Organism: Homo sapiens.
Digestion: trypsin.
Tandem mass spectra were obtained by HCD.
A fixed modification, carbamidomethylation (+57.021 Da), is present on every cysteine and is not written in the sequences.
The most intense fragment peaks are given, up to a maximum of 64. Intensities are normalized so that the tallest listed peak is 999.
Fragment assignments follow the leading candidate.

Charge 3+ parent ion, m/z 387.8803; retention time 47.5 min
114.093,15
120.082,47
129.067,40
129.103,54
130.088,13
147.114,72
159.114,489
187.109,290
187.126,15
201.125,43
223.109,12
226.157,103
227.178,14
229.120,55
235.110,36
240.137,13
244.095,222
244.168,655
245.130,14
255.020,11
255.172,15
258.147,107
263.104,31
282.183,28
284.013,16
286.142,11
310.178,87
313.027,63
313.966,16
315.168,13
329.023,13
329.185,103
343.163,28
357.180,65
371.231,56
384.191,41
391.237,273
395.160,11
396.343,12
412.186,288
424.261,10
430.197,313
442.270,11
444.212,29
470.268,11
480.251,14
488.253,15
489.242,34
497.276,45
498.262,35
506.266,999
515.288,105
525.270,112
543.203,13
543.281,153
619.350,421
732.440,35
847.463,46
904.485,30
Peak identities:
147.11	y(1) +K
244.17	y(2) +P
391.24	y(3) +F
506.27	y(4) +D
619.35	y(5) +I
310.18	y(5) 2+
732.44	y(6) +I
847.46	y(7) +D
904.49	y(8) +G
187.11	b(2) +SV
258.15	b(3) +A
315.17	b(4) +G
430.20	b(5) +D
543.28	b(6) +I
129.10	y(1)-H2O
130.09	y(1)-NH3
226.16	y(2)-H2O
488.25	y(4)-H2O
489.24	y(4)-NH3
240.14	b(3)-H2O
412.19	b(5)-H2O
525.27	b(6)-H2O
159.11	a(2)
515.29	a(6)
129.07	int AG
201.13	int DI-CO
227.18	int II
229.12	int DI
235.11	int DF-CO
244.10	int AGD
245.13	int FP
263.10	int DF
286.14	int GDI
343.16	int VAGD
357.18	int AGDI
120.08	immonium F
Proposed peptide: SVAGDIIDFPK
Est. probability: 99%
Other candidates: none
Mods: none; Chemical formula: C53H84N12O17; Explained intensity: 90%; From protein: BPI fold-containing family B member 3 (BPIFB3, P59826); Taxon: Homo sapiens